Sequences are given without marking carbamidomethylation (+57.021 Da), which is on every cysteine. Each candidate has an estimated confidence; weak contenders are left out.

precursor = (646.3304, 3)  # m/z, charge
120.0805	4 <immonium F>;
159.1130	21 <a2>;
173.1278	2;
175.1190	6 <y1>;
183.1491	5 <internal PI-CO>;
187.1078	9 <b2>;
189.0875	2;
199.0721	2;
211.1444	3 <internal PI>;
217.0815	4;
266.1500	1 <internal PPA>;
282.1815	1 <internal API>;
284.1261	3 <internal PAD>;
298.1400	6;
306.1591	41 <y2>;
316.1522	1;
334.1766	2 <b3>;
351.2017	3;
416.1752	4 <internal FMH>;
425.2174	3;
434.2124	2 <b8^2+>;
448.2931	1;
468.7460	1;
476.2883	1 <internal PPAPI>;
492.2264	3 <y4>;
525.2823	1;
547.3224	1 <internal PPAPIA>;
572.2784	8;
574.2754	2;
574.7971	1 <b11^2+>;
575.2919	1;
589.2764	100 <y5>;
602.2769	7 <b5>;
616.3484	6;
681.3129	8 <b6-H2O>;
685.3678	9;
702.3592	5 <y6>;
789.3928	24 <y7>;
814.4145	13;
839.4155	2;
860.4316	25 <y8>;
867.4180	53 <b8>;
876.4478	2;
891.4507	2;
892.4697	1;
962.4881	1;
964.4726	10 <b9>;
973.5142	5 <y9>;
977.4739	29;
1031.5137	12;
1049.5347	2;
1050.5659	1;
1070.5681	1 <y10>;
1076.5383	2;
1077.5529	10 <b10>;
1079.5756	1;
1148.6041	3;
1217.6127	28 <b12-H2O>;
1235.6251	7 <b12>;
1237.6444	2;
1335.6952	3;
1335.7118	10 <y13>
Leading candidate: SVFMHPPAPIASLPADMR
Confidence: 0.99
Modified residues: none
Molecular formula: C87H137N23O23S2
Theoretical neutral mass: 1935.9699 Da
Precursor error: -0.3 ppm
Explained intensity: 76%
Bonds covered: 12 of 17
Organism: Trichoplusia ni
Observed mass: 1935.969 Da
Order taken from the database: S1-V2, M4-H5, P6-A8, A15-D16

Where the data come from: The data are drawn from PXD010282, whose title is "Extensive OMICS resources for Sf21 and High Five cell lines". Species listed for the study: Spodoptera frugiperda and Trichoplusia ni. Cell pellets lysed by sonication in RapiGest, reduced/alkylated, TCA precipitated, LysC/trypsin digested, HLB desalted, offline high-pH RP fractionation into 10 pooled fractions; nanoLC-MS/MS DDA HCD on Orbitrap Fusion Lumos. Sample details: strain: High Five; material: cells; extract: tryptic peptides, high pH reversed-phase prefractionated; method: MaxQuant Andromeda peak list, HCD FTMS. Proteins were subjected to digestion with trypsin. The software merged each recognised isotope cluster into one peak at charge 1.